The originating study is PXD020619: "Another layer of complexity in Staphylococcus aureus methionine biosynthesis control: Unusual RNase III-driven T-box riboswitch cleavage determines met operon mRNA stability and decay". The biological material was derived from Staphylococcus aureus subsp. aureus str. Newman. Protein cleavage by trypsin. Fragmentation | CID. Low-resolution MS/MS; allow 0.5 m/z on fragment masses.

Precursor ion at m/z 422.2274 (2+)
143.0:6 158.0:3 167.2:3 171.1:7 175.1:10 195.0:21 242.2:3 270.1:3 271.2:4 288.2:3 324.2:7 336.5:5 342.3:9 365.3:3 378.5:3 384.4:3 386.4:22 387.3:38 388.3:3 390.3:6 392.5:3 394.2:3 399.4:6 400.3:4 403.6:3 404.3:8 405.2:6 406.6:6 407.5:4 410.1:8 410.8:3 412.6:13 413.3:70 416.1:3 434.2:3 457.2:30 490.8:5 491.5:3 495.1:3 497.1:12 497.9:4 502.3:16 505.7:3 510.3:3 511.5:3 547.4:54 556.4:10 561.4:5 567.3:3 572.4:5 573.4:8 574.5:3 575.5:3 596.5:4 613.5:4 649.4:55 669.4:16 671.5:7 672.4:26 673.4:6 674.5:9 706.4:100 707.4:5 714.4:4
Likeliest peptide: HGFDVIR (confident, 99%)
Elemental formula: C38H58N12O10
Precursor mass error: +0.4 ppm
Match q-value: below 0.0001
Protein: Hydrolase (NWMN_1210, A0A0H3KG67)
Residues: 54-60
Peak assignments:
143.0 6 none
158.0 3 none
167.2 3 a2
171.1 7 none
175.1 10 y1
195.0 21 b2
242.2 3 none
270.1 3 none
271.2 4 y2-NH3
288.2 3 y2
324.2 7 b3-H2O
336.5 5 none
342.3 9 b3
365.3 3 none
378.5 3 none
384.4 3 none
386.4 22 none
387.3 38 y3
388.3 3 y3+i
390.3 6 none
392.5 3 none
394.2 3 none
399.4 6 none
400.3 4 none
403.6 3 none
404.3 8 none
405.2 6 none
406.6 6 none
407.5 4 none
410.1 8 none
410.8 3 none
412.6 13 none
413.3 70 prec-H2O²⁺
416.1 3 none
434.2 3 none
457.2 30 b4
490.8 5 none
491.5 3 none
495.1 3 none
497.1 12 none
497.9 4 none
502.3 16 y4
505.7 3 none
510.3 3 none
511.5 3 none
547.4 54 none
556.4 10 b5
561.4 5 none
567.3 3 none
572.4 5 none
573.4 8 none
574.5 3 none
575.5 3 none
596.5 4 none
613.5 4 none
649.4 55 y5
669.4 16 b6
671.5 7 none
672.4 26 none
673.4 6 none
674.5 9 none
706.4 100 y6
707.4 5 y6+i
714.4 4 none